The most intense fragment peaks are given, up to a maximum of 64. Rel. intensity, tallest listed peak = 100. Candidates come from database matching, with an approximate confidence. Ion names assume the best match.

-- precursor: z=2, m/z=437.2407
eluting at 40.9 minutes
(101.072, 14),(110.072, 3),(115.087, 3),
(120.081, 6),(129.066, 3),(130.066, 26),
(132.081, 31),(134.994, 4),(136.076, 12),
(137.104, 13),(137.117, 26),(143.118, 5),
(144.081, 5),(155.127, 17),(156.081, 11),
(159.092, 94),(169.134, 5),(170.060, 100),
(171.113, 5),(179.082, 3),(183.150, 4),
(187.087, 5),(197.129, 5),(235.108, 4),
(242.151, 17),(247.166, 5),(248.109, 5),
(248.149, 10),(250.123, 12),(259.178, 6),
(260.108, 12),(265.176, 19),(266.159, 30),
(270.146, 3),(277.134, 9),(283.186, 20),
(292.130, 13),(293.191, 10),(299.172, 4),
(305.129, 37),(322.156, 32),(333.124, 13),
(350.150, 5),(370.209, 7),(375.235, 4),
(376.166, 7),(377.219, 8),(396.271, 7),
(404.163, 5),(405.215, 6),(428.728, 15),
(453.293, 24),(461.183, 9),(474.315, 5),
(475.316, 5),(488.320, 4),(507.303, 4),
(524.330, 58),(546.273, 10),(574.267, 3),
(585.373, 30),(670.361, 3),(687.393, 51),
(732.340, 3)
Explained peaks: y1 (155.127); y2 (283.186); y4 (453.293); y5 (524.330); y6 (687.393); b2 (350.150); y1-H2O (137.117); y2-H2O (265.176); y2-NH3 (266.159); y5-NH3 (507.303); y6-NH3 (670.361); a2 (322.156); prec-NH3 2+ (428.728); int ALG (242.151); int LGQ (299.172); int ALGQ (370.209); int YALG (405.215); Imm-Q (101.072); Imm-Y (136.076); Imm-W (159.092)
Likeliest peptide: WYALGQK(+8.01)
Probability: 70%

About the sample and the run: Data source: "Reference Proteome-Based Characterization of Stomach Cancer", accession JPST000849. Sample from Homo sapiens. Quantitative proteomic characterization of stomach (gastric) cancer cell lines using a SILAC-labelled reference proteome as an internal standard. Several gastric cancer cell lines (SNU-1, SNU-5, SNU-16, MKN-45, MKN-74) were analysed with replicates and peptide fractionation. Proteins were digested with trypsin. MS instrument: Q Exactive | fragmentation: HCD.